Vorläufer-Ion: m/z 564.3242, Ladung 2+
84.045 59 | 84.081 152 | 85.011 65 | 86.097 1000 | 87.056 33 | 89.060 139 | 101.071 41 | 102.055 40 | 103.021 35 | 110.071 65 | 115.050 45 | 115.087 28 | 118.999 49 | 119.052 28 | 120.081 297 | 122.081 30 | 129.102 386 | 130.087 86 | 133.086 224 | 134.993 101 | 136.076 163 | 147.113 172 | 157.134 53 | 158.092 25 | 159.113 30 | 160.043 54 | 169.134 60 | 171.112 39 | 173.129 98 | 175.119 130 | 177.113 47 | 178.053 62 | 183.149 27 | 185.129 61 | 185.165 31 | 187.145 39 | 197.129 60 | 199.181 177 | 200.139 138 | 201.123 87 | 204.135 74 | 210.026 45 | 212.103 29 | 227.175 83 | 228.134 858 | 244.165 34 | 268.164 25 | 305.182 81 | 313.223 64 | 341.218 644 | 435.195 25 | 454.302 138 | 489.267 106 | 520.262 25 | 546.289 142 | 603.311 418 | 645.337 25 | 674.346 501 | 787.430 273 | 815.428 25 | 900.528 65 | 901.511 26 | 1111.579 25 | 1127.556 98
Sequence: (+43.01)-AILLAGGPSTGK, probability 90%
Chemical formula: C49H86N14O16 | Mass error: -0.7 ppm | Explained intensity: 69% | Protein: RuvB-like protein 1 (RVB1, Q03940) | Position in protein: 74-85 | Neutral mass: 1126.634 Da | Stretches of unproven order: P8-S9
Fragment assignments: imm. K-NH3 = 84.08; imm. L/I = 86.10; a1 = 87.06; b1 = 115.05; y1-H2O = 129.10; y1-NH3 = 130.09; y1 = 147.11; internal LA-CO = 157.13; internal LA = 185.13; internal IL-CO = 199.18; a2 = 200.14; y2 = 204.14; internal GGP = 212.10; internal IL = 227.18; b2 = 228.13; y3 = 305.18; a3 = 313.22; b3 = 341.22; b4 = 454.30; y5 = 489.27; y6 = 546.29; y7 = 603.31; y8 = 674.35; y9 = 787.43

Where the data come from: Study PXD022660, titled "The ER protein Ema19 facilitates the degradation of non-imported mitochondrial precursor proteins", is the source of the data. Species in the dataset: Chlamydomonas reinhardtii and Saccharomyces cerevisiae. Experimental condition: material: cell lysate; medium: full medium with 2% glucose; extract: GFP-Trap co-immunoprecipitation, on-bead tryptic digest. The protease here was trypsin. The instrument in this experiment was Q Exactive HF. Peaks come from MaxQuant's processed lists, in which most multiply charged fragments are given as 1+.